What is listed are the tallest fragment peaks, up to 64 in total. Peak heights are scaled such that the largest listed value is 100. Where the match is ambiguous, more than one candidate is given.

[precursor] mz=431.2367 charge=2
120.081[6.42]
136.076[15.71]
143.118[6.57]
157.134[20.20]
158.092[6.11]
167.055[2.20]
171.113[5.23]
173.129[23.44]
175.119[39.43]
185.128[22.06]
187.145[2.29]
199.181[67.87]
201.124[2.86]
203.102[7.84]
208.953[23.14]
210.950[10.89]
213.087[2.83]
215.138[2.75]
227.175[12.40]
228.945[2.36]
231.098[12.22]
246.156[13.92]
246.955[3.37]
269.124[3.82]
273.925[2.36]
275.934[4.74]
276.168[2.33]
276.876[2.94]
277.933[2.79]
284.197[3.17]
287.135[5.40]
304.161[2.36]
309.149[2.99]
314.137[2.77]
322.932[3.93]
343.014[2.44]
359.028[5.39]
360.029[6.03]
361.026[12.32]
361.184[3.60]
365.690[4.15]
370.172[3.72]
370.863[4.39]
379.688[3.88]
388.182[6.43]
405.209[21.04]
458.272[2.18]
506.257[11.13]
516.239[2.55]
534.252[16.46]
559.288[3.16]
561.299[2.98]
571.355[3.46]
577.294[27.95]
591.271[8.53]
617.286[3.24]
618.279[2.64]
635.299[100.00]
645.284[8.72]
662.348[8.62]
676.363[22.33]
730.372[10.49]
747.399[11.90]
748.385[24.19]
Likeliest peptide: LLTETER [confident, 99%]
Elemental formula: C36H64N10O14
Calculated monoisotopic mass: 860.4603 Da
Mass error: -1.7 ppm
Intensity explained: 51%
Bonds covered: 6 of 6
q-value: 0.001
Neutral mass: 860.459 Da
Fragment ions:
m/z 158.092: y1-NH3+
m/z 175.119: y1+
m/z 187.145: LT-CO internal
m/z 199.181: a2+
m/z 203.102: TE-CO internal
m/z 213.087: TE-H2O internal
m/z 215.138: LT internal
m/z 227.175: b2+
m/z 231.098: TE internal
m/z 287.135: y2-NH3+
m/z 304.161: y2+
m/z 309.149: y5-H2O++
m/z 365.690: y6-H2O++
m/z 388.182: y3-NH3+
m/z 405.209: y3+
m/z 516.239: y4-H2O+
m/z 534.252: y4+
m/z 617.286: y5-H2O+
m/z 618.279: y5-NH3+
m/z 635.299: y5+
m/z 730.372: y6-H2O+
m/z 748.385: y6+
Probably co-isolated: LAVATTER (2+, m/z 430.75): b2+ 185.128, b3+ 284.197, y4+ 506.257, y5+ 577.294, y6+ 676.363, y7+ 747.399

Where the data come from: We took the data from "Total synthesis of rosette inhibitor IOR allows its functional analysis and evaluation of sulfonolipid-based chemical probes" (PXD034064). Protease for the digest: trypsin.